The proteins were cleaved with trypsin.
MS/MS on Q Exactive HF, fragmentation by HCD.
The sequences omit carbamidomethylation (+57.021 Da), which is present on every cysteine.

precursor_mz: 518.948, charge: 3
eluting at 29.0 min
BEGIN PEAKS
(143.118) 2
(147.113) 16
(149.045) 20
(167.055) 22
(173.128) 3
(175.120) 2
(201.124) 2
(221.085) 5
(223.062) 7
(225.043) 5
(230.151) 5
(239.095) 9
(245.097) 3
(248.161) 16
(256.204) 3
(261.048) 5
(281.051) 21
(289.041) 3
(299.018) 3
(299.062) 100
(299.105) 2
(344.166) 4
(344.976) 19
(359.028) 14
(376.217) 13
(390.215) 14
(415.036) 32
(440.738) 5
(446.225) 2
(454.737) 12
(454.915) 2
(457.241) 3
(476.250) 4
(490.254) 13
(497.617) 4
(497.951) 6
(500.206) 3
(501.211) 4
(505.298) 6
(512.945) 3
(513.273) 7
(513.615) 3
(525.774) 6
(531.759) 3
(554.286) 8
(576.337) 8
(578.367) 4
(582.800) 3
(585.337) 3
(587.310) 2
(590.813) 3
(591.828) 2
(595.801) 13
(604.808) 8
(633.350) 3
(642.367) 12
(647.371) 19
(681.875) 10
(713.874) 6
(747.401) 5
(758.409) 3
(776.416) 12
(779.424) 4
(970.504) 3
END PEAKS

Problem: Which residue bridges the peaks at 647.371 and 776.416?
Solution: The distance between the peaks is 129.045, which fits the residue mass of glutamate (E), 129.043.

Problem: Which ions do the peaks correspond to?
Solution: y1 = 147.113, y2-H2O = 230.151, y2 = 248.161, PM(ox)V internal = 344.166, b7++ = 390.215, b8-NH3++ = 446.225, b8++ = 454.737, y9++ = 457.241, y14+++ = 476.250, b9++ = 490.254, prec-CH4SO+++ = 497.617, prec-CH4SO+++ 13C = 497.951, y5 = 505.298, prec-H2O+++ = 512.945, prec-NH3+++ = 513.273, b10++ = 525.774, b11++ = 554.286, y6 = 576.337, b6-CH4SO = 578.367, b5 = 585.337, y12++ = 591.828, b12-H2O++ = 595.801, b12++ = 604.808, b6 = 642.367, y7 = 647.371, y14-CH4SO++ = 681.875, y14++ = 713.874, y8-H2O = 758.409, y8 = 776.416, b7 = 779.424, y10 = 970.504

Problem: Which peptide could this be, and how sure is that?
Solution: KPM(ox)VLGHEAAGTVTK
Estimated confidence: 0.99